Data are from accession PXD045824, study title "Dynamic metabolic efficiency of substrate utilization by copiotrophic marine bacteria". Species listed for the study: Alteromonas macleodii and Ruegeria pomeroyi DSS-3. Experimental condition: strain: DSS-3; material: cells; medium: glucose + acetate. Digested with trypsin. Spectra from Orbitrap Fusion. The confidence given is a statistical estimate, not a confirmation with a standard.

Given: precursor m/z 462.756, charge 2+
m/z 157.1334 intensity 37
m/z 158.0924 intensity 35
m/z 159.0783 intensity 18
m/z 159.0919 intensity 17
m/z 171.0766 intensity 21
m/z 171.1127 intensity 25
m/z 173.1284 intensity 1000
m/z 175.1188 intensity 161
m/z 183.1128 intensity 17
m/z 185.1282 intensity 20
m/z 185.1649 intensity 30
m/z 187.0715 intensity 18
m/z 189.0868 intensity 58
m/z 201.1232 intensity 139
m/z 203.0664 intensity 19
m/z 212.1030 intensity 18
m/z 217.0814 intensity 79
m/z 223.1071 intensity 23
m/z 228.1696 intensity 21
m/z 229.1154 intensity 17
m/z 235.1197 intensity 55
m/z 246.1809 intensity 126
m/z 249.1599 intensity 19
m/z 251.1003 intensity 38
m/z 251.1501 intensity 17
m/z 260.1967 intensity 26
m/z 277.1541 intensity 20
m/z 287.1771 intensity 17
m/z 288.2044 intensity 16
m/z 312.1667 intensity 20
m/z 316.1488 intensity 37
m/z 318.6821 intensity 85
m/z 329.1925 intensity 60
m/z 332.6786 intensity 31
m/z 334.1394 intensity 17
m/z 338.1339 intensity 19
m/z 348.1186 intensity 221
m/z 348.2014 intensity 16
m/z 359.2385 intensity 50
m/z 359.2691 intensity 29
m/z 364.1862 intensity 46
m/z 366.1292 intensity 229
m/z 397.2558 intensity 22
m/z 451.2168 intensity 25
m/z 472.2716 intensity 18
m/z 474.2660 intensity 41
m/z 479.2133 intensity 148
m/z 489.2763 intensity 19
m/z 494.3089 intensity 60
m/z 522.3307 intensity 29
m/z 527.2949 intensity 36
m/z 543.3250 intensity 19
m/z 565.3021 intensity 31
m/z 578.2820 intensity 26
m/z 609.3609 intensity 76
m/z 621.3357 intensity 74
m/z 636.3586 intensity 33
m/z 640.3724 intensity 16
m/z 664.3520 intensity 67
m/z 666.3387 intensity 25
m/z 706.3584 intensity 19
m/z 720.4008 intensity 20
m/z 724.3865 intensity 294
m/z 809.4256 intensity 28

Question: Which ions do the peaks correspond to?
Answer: y2 (246.1809), y3 (359.2691), y4 (522.3307), y5 (609.3609), y6 (724.3865), b2 (201.1232), b3 (316.1488), y2-H2O (228.1696), b2-H2O (183.1128), a2 (173.1284), internal-DS (203.0664), internal-SY-CO (223.1071), internal-YL-CO (249.1599), internal-SY (251.1003), internal-YL (277.1541), internal-DSY-H2O (348.1186), internal-SYL (364.1862), internal-DSY (366.1292), internal-LDSY (479.2133)

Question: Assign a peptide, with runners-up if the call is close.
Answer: SLDSYLVK
Conf.: 0.99
Close rivals: none
Probably mixed in: AALRDHVFDALR, 3+, precursor 461.92. Ions: y1 (175.1188), y2 (288.2044), y3 (359.2385), y4 (474.2660), b5 (527.2949), y5 (621.3357), b6 (664.3520), y6 (720.4008)